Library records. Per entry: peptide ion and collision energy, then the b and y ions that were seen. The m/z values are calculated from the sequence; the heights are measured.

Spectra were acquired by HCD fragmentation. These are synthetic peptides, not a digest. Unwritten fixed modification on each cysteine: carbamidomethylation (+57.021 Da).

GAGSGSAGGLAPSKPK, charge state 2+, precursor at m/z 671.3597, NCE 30
(854.509, 100) (y9)
(556.345, 95) (y5)
(244.166, 63) (y2)
(925.547, 44) (y10)
(1069.600, 35) (y12)
(627.382, 32) (y6)
(786.374, 32) (b11)
(797.488, 28) (y8)
(578.820, 25) (y13 2+)
(1012.579, 24) (y11)
(129.066, 22) (b2)
(147.113, 22) (y1)
(273.119, 18) (b4)
(535.304, 13) (y12 2+)
(186.087, 10) (b3)

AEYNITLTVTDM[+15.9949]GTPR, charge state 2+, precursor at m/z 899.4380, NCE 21
(1207.599, 100) (y11)
(993.467, 78) (y9)
(793.351, 51) (y7)
(591.277, 40) (b5)
(1106.551, 40) (y10)
(892.419, 36) (y8)
(272.172, 34) (y2)
(692.303, 31) (y6)
(692.325, 31) (b6)
(478.193, 22) (b4)
(805.409, 20) (b7)
(799.398, 14) (y14 2+)
(906.457, 10) (b8)
(1320.683, 10) (y12)
(577.276, 9) (y5)
(1526.704, 8) (b14)
(430.241, 8) (y4)
(201.087, 6) (b2)
(1434.726, 6) (y13)
(364.150, 5) (b3)
(1005.525, 5) (b9)
(373.219, 4) (y3)
(717.867, 3) (y13 2+)
(175.119, 3) (y1)

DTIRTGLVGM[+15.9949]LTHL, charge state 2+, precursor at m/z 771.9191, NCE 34
(269.161, 100) (y2)
(370.208, 25) (y3)
(913.510, 19) (b9)
(856.489, 19) (b8)
(1274.677, 14) (b12)
(757.420, 13) (b7)
(1060.546, 11) (b10)
(706.372, 8) (b13 2+)
(486.267, 7) (b4)
(457.259, 7) (b9 2+)
(714.406, 6) (y13 2+)
(1173.630, 6) (b11)
(687.349, 6) (y6)
(530.776, 6) (b10 2+)
(637.842, 5) (b12 2+)
(483.293, 4) (y4)
(132.102, 4) (y1)
(587.315, 4) (b5)
(587.318, 4) (b11 2+)
(217.082, 4) (b2)
(786.418, 3) (y7)
(644.336, 2) (b6)
(428.748, 2) (b8 2+)
(1057.571, 2) (y10)
(956.523, 2) (y9)

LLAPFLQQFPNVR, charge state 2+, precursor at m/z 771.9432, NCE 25
(623.341, 100) (y10 2+)
(658.859, 40) (y11 2+)
(1245.674, 16) (y10)
(485.283, 12) (y4)
(227.175, 12) (b2)
(888.469, 11) (y7)
(632.352, 8) (y5)
(760.410, 8) (y6)
(298.213, 7) (b3)
(1001.553, 5) (y8)
(1316.711, 4) (y11)
(655.418, 4) (b6)
(1058.603, 3) (b9)
(1148.621, 2) (y9)
(542.334, 2) (b5)
(175.119, 2) (y1)
(911.535, 2) (b8)
(783.476, 2) (b7)
(715.401, 1) (y12 2+)
(388.230, 1) (y3)
(574.814, 1) (y9 2+)
(501.280, 1) (y8 2+)
(395.265, 1) (b4)
(274.187, 1) (y2)
(1368.767, 1) (b12)
(444.738, 1) (y7 2+)
(1429.795, 1) (y12)

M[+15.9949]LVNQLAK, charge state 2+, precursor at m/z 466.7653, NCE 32
(672.404, 100) (y6)
(573.336, 67) (y5)
(218.150, 40) (y2)
(147.113, 33) (y1)
(261.127, 29) (b2)
(360.195, 23) (b3)
(785.488, 22) (y7)
(331.234, 19) (y3)
(459.293, 10) (y4)
(602.297, 6) (b5)
(474.238, 3) (b4)
(336.706, 2) (y6 2+)
(715.381, 1) (b6)

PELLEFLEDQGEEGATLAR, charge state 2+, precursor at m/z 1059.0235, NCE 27
(1086.535, 100) (b9)
(340.187, 43) (b3)
(227.103, 34) (b2)
(1275.581, 34) (y12)
(582.313, 31) (b5)
(1388.665, 30) (y13)
(1535.734, 30) (y14)
(1031.512, 29) (y10)
(1146.539, 27) (y11)
(729.382, 25) (b6)
(903.453, 23) (y9)
(453.271, 21) (b4)
(1664.776, 14) (y15)
(588.346, 13) (y6)
(717.389, 13) (y7)
(175.119, 11) (y1)
(842.466, 10) (b7)
(246.156, 10) (y2)
(971.508, 9) (b8)
(359.240, 7) (y3)
(460.288, 6) (y4)

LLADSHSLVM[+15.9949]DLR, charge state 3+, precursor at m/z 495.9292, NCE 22
(630.306, 100) (y11 2+)
(686.848, 29) (y12 2+)
(227.175, 17) (b2)
(288.203, 11) (y2)
(537.274, 7) (y9 2+)
(594.788, 6) (y10 2+)
(649.334, 3) (y5)
(849.450, 3) (y7)
(493.758, 2) (y8 2+)
(550.265, 1) (y4)
(298.213, 1) (b3)
(762.418, 1) (y6)

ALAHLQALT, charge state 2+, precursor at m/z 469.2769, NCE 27
(705.404, 100) (b7)
(120.066, 30) (y1)
(634.367, 25) (b6)
(818.488, 24) (b8)
(353.206, 12) (b7 2+)
(233.150, 10) (y2)
(506.309, 8) (b5)
(185.128, 7) (b2)
(393.224, 6) (b4)
(317.687, 6) (b6 2+)
(753.425, 3) (y7)
(409.748, 2) (b8 2+)
(304.187, 1) (y3)
(256.166, 1) (b3)
(432.245, 1) (y4)
(682.388, 1) (y6)
(866.509, 1) (y8)

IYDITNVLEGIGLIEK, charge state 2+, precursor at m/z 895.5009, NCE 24
(971.577, 100) (y9)
(858.493, 87) (y8)
(729.451, 63) (y7)
(1285.736, 60) (y12)
(392.182, 60) (b3)
(1184.688, 53) (y11)
(1070.646, 39) (y10)
(559.345, 34) (y5)
(1513.847, 34) (y14)
(147.113, 31) (y1)
(819.425, 30) (b7)
(277.155, 27) (b2)
(1398.820, 24) (y13)
(1514.846, 23) (b14)
(389.239, 22) (y3)
(276.155, 22) (y2)
(505.266, 17) (b4)
(838.959, 16) (y15 2+)

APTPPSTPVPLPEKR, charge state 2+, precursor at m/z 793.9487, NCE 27
(659.380, 100) (y12 2+)
(935.567, 17) (y8)
(709.904, 13) (y13 2+)
(1220.700, 10) (y11)
(303.214, 7) (y2)
(739.446, 7) (y6)
(1317.753, 5) (y12)
(652.330, 5) (b7)
(529.309, 4) (y4)
(270.145, 3) (b3)
(758.430, 3) (y14 2+)
(175.119, 3) (y1)
(1418.800, 3) (y13)
(1284.683, 3) (b13)
(1036.615, 3) (y9)
(169.097, 2) (b2)
(610.854, 2) (y11 2+)
(1123.647, 2) (y10)
(367.198, 2) (b4)
(848.451, 2) (b9)
(1058.588, 2) (b11)
(1412.778, 1) (b14)
(464.250, 1) (b5)